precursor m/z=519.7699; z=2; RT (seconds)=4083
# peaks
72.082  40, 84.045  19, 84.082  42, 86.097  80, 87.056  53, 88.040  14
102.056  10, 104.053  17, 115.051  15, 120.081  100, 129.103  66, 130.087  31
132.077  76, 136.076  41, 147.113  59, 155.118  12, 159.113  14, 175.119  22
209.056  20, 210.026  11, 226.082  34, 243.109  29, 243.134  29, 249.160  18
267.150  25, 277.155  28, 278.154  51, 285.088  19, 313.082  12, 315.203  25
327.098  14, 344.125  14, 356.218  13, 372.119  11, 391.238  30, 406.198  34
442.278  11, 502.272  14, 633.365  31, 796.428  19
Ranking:
1. NQYLEIMK [very high, 98%]
PTMs: none | Elemental formula: C46H75N11O14S | Error: +3.5 ppm | Intensity explained: 62% | Measured neutral mass: 1037.525 Da
Peak annotations: 86.10 immonium L/I, 129.10 y1-H2O, 147.11 y1, 87.06 a1, 278.15 y2, 84.08 immonium K-NH3, 136.08 immonium Y, 406.20 internal-YLE, 226.08 b2-NH3, 633.37 y5, 130.09 y1-NH3, 391.24 y3, 243.13 internal-LE, 243.11 b2, 277.16 internal-YL, 84.05 immonium E-H2O, 796.43 y6, 249.16 internal-YL-CO, 104.05 immonium M, 502.27 y4-H2O, 356.22 internal-LEI, 102.06 immonium E

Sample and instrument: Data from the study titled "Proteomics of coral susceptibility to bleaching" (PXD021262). Recorded for this sample: organism: Montipora capitata; material: coral tissue and skeletal matrix. Proteolytic enzyme: trypsin. Instrument = Q Exactive; fragmentation = HCD.